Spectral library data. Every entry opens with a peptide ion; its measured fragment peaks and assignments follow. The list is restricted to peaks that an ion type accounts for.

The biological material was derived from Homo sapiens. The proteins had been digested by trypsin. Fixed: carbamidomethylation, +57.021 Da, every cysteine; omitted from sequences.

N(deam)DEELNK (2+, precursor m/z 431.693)
129.102 ... 999 <y1-H2O>, 130.087 ... 278 <y1-NH3>, 147.113 ... 667 <y1>, 200.139 ... 99 <int(LN-CO)>, 203.066 ... 436 <a2>, 213.051 ... 88 <b2-H2O>,
217.082 ... 98 <int(DE-CO)>, 228.135 ... 55 <int(LN)>, 231.061 ... 339 <b2>, 241.082 ... 53 <int(EE-H2O)>, 243.141 ... 73 <y4-H2O++>, 244.130 ... 212 <y2-NH3>,
245.078 ... 76 <int(DE)>, 259.092 ... 138 <int(EE)>, 261.156 ... 551 <y2>, 360.105 ... 66 <b3>, 374.120 ... 74 <int(DEE)>, 374.239 ... 280 <y3>,
485.271 ... 259 <y4-H2O>, 503.284 ... 376 <y4>, 614.314 ... 222 <y5-H2O>, 632.325 ... 500 <y5>, 747.351 ... 269 <y6>
How sure: very strong